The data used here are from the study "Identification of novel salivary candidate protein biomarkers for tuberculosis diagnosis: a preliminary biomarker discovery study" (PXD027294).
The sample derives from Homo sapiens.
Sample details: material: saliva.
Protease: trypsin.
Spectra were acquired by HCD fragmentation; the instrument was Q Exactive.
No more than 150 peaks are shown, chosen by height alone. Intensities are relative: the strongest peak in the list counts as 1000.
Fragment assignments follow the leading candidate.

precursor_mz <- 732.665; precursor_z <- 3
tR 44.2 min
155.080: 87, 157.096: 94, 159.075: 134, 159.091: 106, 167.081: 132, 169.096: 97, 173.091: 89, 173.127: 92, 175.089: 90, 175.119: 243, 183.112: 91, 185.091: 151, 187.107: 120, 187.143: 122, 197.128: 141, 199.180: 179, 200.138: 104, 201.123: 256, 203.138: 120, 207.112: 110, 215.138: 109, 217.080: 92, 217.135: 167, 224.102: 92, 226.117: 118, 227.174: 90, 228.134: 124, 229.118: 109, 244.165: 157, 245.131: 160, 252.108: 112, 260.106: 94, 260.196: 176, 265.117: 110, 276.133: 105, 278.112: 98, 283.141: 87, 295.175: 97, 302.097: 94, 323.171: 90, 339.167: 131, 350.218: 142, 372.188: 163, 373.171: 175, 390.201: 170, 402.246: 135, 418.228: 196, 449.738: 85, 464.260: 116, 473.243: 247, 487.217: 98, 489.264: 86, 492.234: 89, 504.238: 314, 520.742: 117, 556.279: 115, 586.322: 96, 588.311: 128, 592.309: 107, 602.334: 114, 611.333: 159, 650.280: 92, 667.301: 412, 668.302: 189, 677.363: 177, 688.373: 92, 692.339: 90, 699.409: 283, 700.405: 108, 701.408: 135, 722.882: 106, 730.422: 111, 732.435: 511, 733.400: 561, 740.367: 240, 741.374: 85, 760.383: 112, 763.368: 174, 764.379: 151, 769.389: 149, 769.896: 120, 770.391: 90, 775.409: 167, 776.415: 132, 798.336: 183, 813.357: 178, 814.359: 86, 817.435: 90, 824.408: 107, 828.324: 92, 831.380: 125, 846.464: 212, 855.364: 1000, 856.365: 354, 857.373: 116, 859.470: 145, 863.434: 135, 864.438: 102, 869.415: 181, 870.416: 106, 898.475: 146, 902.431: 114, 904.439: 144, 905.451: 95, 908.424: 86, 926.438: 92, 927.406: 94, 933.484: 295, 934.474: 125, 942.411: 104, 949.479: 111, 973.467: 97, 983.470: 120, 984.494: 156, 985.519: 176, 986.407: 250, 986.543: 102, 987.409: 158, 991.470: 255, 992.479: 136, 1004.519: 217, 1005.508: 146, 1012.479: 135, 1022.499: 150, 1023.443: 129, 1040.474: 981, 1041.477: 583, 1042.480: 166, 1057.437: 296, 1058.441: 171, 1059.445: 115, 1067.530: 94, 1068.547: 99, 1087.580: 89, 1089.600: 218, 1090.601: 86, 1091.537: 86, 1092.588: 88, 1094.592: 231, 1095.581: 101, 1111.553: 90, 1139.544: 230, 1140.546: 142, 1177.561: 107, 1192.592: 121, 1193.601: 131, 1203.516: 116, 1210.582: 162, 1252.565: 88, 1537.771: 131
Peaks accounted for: 390.201 y(3) +QDK; 504.238 y(4) +N; 667.301 y(5) +Y; 798.336 y(6) +M; 855.364 y(7) +G; 986.407 y(8) +M; 1057.437 y(9) +A; 350.218 b(3) +LVH; 464.260 b(4) +N; 611.333 b(5) +F; 740.367 b(6) +E; 869.415 b(7) +E; 926.438 b(8) +G; 983.470 b(9) +G; 492.234 b(9) 2+; 1040.474 b(10) +G; 520.742 b(10) 2+; 1139.544 b(11) +V; 1210.582 b(12) +A; 372.188 y(3)-H2O; 373.171 y(3)-NH3; 487.217 y(4)-NH3; 650.280 y(5)-NH3; 908.424 b(8)-H2O; 1023.443 b(10)-NH3; 1012.479 a(10); 1111.553 a(11); 228.134 internal GVA; 260.106 internal AMG; 668.302 y(5) isotope; 741.374 b(6) isotope; 856.365 y(7) isotope; 857.373 y(7) 2nd isotope; 870.416 b(7) isotope; 987.409 y(8) isotope; 1041.477 b(10) isotope; 1042.480 b(10) 2nd isotope; 1058.441 y(9) isotope; 1059.445 y(9) 2nd isotope; 1140.546 b(11) isotope
Top hit: LVHNFEEGGGVAMGMYNQDK 99%
PTMs: none | Chemical formula: C94H142N26O31S2 | Share of listed intensity explained: 36% | Bonds covered: 15 of 19 | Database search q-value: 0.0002 | From protein: Isocitrate dehydrogenase [NADP] cytoplasmic (IDH1, O75874) | Position in protein: 168-187 | Protein's organism: Homo sapiens | Measured neutral mass: 2194.973 Da | Cleavage: one end was not made by the enzyme | Order not shown by the fragments: L1-H3, Q18-K20